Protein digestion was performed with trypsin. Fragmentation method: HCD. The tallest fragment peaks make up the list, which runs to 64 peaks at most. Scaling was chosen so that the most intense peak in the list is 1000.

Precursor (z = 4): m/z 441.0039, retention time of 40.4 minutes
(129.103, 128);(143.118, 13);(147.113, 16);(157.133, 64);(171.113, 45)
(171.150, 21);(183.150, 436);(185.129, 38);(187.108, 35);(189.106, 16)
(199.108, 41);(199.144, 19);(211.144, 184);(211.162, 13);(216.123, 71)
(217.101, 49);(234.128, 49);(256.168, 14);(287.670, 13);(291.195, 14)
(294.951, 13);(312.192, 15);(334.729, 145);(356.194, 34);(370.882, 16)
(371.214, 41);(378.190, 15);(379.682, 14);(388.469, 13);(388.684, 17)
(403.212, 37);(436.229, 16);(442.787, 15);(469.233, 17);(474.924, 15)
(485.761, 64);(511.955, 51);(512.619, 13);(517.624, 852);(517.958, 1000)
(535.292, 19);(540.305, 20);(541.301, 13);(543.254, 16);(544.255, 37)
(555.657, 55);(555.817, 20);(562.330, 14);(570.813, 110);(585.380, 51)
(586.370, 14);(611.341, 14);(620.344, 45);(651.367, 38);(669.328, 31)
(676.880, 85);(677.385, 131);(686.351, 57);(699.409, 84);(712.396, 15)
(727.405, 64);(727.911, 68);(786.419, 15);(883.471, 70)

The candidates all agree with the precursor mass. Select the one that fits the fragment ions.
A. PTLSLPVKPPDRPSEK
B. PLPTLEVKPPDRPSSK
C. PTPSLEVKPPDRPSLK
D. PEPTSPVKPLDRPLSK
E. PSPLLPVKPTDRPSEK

Option: B; peptide: PLPTLEVKPPDRPSSK. Count of matched b and y ions: 3 for A, 12 for B, 2 for C, 1 for D and 1 for E.

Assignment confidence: 99%
Peaks accounted for: 147.113 -> y1 | 287.670 -> y5^2 | 786.419 -> y7 | 883.471 -> y8 | 555.817 -> y10^2 | 370.882 -> y10^3 | 620.344 -> y11^2 | 676.880 -> y12^2 | 727.405 -> y13^2 | 517.624 -> y14^3 | 388.469 -> y14^4 | 211.144 -> b2 | 651.367 -> b6 | 129.103 -> y1-18 | 611.341 -> y11-18^2 | 712.396 -> b13-17^2 | 183.150 -> a2 | 312.192 -> internal LPT | 540.305 -> internal PTLEV | 517.958 -> y14^3 13C | 677.385 -> y12^2 13C | 727.911 -> y13^2 13C